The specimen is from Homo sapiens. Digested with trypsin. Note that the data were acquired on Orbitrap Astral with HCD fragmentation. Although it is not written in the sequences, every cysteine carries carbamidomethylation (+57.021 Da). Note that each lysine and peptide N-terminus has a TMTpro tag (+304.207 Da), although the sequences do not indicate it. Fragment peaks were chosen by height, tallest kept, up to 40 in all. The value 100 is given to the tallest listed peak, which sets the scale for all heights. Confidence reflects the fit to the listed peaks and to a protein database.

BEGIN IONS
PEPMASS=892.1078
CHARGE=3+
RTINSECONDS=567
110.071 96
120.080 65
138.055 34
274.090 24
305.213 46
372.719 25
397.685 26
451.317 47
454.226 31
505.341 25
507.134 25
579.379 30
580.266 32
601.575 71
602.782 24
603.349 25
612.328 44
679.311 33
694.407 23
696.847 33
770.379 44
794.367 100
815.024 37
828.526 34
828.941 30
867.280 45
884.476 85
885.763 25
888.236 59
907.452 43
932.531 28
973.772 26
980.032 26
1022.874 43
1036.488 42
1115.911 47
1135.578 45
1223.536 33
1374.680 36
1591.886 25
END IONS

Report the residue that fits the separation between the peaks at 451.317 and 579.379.
The step is 128.062; glutamine (Q) has residue mass 128.059 and matches it.

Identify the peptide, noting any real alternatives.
{"DCVDIEVFPAGENTEDQK": 0.99}

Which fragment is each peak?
{"451.317": "y1", "579.379": "y2", "694.407": "y3", "696.847": "y10^2", "770.379": "y11^2", "580.266": "b2", "794.367": "b4", "907.452": "b5", "1036.488": "b6", "1135.578": "b7", "1374.680": "y10-H2O", "120.080": "imm(F)", "305.213": "intact tag"}

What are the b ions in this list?
b2, b4, b5, b6 and b7.

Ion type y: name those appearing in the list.
y1, y2, y3, y10 and y11.

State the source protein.
Leucine-rich repeat flightless-interacting protein 1 (LRRFIP1, Q32MZ4), residues 333 to 350.